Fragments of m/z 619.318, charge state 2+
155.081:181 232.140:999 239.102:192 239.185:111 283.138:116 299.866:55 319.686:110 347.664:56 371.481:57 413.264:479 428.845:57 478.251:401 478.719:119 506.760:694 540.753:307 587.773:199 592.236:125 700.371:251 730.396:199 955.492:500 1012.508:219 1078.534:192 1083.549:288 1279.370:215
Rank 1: GPAGPTGPAGKDGR
ID confidence: very likely
Molecular formula: C51H84N18O18
Theoretical neutral mass: 1236.6211 Da
Matched intensity: 60%
Backbone bonds with an ion: 5 of 13
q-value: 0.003
Measured neutral mass: 1236.621 Da
Residues the ladder does not order: G1-P2, P5-G7, P8-D12, G13-R14
Peak labels: b2+ = 155.081; y2+ = 232.140; b4+ = 283.138; y10++ = 478.251; y11++ = 506.760; y7+ = 700.371; y10+ = 955.492; y11+ = 1012.508; y12+ = 1083.549

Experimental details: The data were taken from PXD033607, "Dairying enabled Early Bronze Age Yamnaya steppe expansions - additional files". Ancient human dental calculus from archaeological individuals of the Eurasian steppe was analysed by shotgun proteomics to detect dietary proteins, especially milk proteins, as evidence of dairying. This deposit adds raw data for several individuals plus the extraction blanks processed alongside them. Protease for the digest: trypsin. The data come from Q Exactive HF.